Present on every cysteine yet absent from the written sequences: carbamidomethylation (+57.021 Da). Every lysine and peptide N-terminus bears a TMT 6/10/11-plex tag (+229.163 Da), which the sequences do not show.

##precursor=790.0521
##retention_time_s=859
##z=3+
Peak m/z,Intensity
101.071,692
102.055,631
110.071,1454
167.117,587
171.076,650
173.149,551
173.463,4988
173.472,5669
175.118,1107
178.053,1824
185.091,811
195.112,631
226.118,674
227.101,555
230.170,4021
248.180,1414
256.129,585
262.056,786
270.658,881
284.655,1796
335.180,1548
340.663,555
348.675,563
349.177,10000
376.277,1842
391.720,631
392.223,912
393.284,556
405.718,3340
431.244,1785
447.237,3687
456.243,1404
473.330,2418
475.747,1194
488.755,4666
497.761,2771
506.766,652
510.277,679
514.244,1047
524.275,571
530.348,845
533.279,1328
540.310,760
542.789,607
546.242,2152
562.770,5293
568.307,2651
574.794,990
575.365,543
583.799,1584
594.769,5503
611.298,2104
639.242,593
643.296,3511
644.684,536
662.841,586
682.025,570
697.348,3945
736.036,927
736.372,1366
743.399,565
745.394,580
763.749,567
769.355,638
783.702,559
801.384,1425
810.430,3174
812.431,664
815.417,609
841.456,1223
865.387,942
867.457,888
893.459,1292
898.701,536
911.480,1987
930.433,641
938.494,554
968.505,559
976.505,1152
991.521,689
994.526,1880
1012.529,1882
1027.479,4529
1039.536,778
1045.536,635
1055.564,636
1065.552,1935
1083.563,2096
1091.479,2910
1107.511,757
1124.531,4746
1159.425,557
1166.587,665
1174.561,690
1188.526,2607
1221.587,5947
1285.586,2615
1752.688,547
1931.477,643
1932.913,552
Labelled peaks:
102.055,immonium E
110.071,immonium H
167.117,internal PP-CO
175.118,y1
195.112,internal PP
227.101,internal PE
230.170,cleaved tag
284.655,b3²⁺
340.663,b4-NH3²⁺
349.177,b4²⁺
405.718,b5²⁺
431.244,b2
447.237,b6-H2O²⁺
456.243,b6²⁺
497.761,b7-H2O²⁺
506.766,b7²⁺
514.244,y10-CH4SO²⁺
533.279,b8-H2O²⁺
540.310,a3
546.242,y10²⁺
562.770,y11-CH4SO²⁺
568.307,b3
594.769,y11²⁺
611.298,y12-CH4SO²⁺
643.296,y12²⁺
697.348,b4
801.384,y8-CH4SO
810.430,b5
865.387,y8
893.459,b6-H2O
911.480,b6
930.433,y9-CH4SO
994.526,b7-H2O
1012.529,b7
1027.479,y10-CH4SO
1055.564,a8
1065.552,b8-H2O
1083.563,b8
1091.479,y10
1124.531,y11-CH4SO
1188.526,y11
1221.587,y12-CH4SO
1285.586,y12
Top hit: SNHELTTAPPPEGEM[Oxidation]AANTR
Confidence in the match: high
Chemical formula: C95[13C]4H159N28[15N]O36S | Precursor mass error: +0.7 ppm | Source protein: cystathionine gamma-synthase (CTHT_0048260, G0SAY7) | Residues: 259-278

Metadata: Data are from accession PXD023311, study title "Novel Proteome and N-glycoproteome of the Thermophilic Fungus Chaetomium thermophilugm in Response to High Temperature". The origin of the sample is Thermochaetoides thermophila. Sample conditions: strain: CGMCC 3.17990; material: mycelium; medium: CCM medium; time: 3 days growth; temperature: 30, 50 and 55 °C mixed in one TMT set; fraction: 1. Peptides were produced with trypsin as the protease. Mass spectrometer: Q Exactive Plus. Fragmentation method: HCD.